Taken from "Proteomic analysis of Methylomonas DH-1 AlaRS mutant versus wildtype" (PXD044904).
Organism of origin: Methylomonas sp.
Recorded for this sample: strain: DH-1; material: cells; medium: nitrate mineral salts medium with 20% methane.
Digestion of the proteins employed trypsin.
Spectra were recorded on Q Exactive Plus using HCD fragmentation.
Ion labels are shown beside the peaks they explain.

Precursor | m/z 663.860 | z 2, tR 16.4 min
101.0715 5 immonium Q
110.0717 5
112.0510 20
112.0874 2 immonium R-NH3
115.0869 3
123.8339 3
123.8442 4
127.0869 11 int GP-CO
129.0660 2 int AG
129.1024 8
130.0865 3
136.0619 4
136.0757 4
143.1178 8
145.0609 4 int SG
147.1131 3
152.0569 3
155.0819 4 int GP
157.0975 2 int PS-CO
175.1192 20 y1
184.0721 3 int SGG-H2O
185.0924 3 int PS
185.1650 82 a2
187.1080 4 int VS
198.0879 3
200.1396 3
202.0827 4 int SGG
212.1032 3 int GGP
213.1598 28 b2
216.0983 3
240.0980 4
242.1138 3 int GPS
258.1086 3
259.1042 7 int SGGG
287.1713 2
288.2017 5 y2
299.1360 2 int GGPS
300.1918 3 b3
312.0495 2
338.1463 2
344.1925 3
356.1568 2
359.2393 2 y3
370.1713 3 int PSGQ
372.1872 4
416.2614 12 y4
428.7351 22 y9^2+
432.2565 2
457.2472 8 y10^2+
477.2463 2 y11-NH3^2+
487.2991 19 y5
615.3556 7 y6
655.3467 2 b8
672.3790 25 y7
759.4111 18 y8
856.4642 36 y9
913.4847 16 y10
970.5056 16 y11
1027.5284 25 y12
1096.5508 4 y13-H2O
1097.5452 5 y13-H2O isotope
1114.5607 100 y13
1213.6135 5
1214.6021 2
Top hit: IVSGGGPSGQAGAIR (65%); LVSGGGPSGQAGAIR (30%)
Precursor neutral mass: 1325.705 Da